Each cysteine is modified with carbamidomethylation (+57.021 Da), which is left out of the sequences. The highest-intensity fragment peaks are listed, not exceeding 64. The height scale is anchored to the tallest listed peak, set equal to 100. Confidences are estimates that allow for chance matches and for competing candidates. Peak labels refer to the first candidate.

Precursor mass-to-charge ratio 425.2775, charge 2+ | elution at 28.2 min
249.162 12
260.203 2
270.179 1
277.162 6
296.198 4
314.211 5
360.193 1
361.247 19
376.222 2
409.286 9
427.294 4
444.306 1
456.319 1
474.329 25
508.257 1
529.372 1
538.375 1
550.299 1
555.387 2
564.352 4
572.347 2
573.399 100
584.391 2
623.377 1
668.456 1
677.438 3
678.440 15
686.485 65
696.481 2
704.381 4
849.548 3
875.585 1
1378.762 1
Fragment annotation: y(3) 361.247 | y(4) 474.329 | y(5) 573.399 | y(6) 686.485 | b(3) 376.222 | y(4)-H2O 456.319 | y(5)-H2O 555.387 | b(5)-H2O 572.347 | a(2) 249.162 | precursor 849.548 | int(VIT-H2O) 296.198 | int(VIT) 314.211 | int(LVIT) 427.294
Top hit: YLVITLK
Reliability: 99%
Modified residues: none
Precursor mass error: +3.9 ppm
Matched intensity: 81%
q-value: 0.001
Measured neutral mass: 848.540 Da
Stretches of unproven order: T5-K7

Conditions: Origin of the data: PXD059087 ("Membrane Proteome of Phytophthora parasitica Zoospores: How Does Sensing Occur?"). The analysed material came from Phytophthora nicotianae. Conditions of this sample: material: zoospore flagella membrane fraction; time: zoospore stage; medium: V8 liquid medium, then 2% water agar for 7 days, zoospores released in water; extract: membrane-enriched (Mem-PER), SDS-PAGE gel band in-gel tryptic digest. The digest was prepared with trypsin. Recorded on timsTOF Pro.